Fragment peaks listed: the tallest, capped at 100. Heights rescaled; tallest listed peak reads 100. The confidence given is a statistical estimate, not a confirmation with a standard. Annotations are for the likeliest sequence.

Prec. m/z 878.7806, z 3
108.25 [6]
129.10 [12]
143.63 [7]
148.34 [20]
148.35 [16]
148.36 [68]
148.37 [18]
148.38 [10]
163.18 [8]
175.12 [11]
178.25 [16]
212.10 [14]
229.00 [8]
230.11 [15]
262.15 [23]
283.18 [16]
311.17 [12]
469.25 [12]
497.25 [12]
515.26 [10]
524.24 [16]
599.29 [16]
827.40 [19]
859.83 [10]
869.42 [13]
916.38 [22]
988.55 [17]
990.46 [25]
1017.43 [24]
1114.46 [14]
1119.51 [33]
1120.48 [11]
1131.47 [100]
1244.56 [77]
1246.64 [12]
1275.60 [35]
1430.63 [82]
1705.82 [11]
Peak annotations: 175.12 y1; 599.29 y5; 827.40 y7; 990.46 y8; 1119.51 y9; 1246.64 b12; 1275.60 y11
First choice: KTGVITSITDETLGVEYLDTEHGR (confidence 90%)
PTMs: none | Share of listed intensity explained: 18% | Bonds covered: 7 of 23 | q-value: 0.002 | Residues the ladder does not order: K1-T12, G14-V15, L18-D19, T20-G23

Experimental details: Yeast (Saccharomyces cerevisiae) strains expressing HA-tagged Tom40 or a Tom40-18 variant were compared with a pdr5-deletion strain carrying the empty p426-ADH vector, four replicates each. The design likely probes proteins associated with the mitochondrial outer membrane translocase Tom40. Sample details: organism: Saccharomyces cerevisiae. Proteolytic enzyme: trypsin. Note that fragmentation was by HCD.